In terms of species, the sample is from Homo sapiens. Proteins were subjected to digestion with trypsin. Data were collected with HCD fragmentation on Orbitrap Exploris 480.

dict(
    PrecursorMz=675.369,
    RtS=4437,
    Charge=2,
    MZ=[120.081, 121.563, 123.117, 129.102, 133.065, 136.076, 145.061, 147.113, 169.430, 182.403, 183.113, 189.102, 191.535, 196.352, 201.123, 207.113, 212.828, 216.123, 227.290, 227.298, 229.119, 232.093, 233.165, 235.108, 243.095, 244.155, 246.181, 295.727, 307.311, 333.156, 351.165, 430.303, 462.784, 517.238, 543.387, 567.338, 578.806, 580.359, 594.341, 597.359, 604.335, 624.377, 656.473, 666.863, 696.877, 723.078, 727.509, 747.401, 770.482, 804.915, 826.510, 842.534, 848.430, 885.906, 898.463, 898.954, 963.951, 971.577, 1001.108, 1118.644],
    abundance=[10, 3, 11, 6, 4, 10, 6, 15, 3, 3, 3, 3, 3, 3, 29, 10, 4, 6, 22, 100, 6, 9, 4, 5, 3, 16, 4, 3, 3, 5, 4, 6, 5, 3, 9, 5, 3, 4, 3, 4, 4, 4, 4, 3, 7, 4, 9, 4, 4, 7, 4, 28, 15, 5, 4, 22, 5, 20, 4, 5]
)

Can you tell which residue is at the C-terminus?
Lysine (K).

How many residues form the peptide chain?
The peptide has 13 residues.

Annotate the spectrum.
y_1 +K 147.113
y_2 +V 246.181
y_4 +AI 430.303
y_5 +L 543.387
y_6 +L 656.473
y_7 +A 727.509
y_8 +D 842.534
y_9 +E 971.577
y_10 +F 1118.644
b_2 +SG 145.061
b_3 +S 232.093
y_1-H2O 129.102
y_11-H2O^2+ 594.341
immonium F 120.081

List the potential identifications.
{"SGSFEDALLAIVK": "confident"}

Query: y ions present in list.
y1, y2, y4, y5, y6, y7, y8, y9 and y10.

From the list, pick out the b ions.
b2 and b3.